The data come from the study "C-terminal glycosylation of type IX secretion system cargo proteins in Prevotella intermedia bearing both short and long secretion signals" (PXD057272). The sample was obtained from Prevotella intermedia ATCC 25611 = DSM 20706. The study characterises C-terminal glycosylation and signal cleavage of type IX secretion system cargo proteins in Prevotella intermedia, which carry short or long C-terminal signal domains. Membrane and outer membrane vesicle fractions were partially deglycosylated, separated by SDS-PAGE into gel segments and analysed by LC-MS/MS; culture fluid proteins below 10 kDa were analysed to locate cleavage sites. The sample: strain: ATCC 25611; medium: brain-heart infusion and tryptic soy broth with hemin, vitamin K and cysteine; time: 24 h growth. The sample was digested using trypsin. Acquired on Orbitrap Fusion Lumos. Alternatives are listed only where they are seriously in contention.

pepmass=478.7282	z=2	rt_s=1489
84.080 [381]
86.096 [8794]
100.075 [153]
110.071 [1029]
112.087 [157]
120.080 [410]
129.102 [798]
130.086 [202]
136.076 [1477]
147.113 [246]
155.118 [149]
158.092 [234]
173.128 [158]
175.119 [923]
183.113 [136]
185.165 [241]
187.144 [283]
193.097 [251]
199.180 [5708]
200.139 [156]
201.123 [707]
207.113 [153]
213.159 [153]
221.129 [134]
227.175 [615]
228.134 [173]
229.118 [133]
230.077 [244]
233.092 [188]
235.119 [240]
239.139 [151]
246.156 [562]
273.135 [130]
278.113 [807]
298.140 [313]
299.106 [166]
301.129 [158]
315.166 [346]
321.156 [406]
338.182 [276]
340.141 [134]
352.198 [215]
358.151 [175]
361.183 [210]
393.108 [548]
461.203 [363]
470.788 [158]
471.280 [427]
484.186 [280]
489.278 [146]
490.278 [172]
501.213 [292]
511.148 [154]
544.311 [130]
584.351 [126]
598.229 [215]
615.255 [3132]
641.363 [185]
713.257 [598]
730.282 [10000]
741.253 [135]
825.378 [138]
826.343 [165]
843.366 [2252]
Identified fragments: y1 +R 175.119, y2 +Y 338.182, y3 +M(diox) 501.213, y4 +N 615.255, y5 +D 730.282, y6 +I 843.366, b2 +LI 227.175, y1-NH3 158.092, y2-NH3 321.156, y3-NH3 484.186, y4-NH3 598.229, y5-NH3 713.257, y6-NH3 826.343, a2 199.180, int ID-CO 201.123, int ID 229.118, int DN 230.077, int DNM(diox) 393.108, Imm-L/I 86.096, Imm-R-NH3 112.087, Imm-Y 136.076
Matches:
1. LIDNM(diox)YR	very likely
Backbone bonds with an ion: 6 of 6; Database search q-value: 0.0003; Measured neutral mass: 955.442 Da; Residues the ladder does not order: none